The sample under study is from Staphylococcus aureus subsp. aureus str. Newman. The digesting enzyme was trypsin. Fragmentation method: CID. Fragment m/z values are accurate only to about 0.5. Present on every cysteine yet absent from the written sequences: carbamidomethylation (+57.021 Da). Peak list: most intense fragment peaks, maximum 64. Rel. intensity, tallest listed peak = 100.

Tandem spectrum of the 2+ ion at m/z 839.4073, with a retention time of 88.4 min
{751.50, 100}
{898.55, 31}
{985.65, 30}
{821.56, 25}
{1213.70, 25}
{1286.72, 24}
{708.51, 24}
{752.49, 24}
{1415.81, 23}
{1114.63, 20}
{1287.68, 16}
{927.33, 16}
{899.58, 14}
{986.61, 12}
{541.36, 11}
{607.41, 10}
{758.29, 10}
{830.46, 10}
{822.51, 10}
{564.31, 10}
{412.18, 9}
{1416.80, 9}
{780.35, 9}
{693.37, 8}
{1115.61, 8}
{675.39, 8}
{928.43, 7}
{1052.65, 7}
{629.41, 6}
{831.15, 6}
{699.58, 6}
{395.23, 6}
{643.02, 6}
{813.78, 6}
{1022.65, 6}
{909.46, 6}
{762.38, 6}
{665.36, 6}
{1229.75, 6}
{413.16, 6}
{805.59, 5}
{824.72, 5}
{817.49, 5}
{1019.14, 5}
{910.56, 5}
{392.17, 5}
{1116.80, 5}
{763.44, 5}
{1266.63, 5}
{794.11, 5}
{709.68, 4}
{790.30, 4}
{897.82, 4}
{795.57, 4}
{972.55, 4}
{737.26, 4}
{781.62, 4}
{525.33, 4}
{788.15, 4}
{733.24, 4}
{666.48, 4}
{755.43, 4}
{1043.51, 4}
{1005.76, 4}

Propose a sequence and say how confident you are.
YVEGDESFPIESGIK[+8.0142]
Probability correct: 99%

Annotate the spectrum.
751.50 y7, 898.55 y8, 985.65 y9, 1286.72 y12, 708.51 y13^2+, 752.49 y7 iso1, 1415.81 y13, 1114.63 y10, 1287.68 y12 iso1, 927.33 b8, 899.58 y8 iso1, 986.61 y9 iso1, 541.36 y5, 830.46 p-H2O^2+, 564.31 b5, 412.18 y4, 1416.80 y13 iso1, 780.35 b7, 693.37 b6, 1115.61 y10 iso1, 675.39 b6-H2O, 928.43 b8 iso1, 395.23 y4-NH3, 909.46 b8-H2O, 762.38 b7-H2O, 665.36 a6, 1229.75 y11, 392.17 b3, 1266.63 b11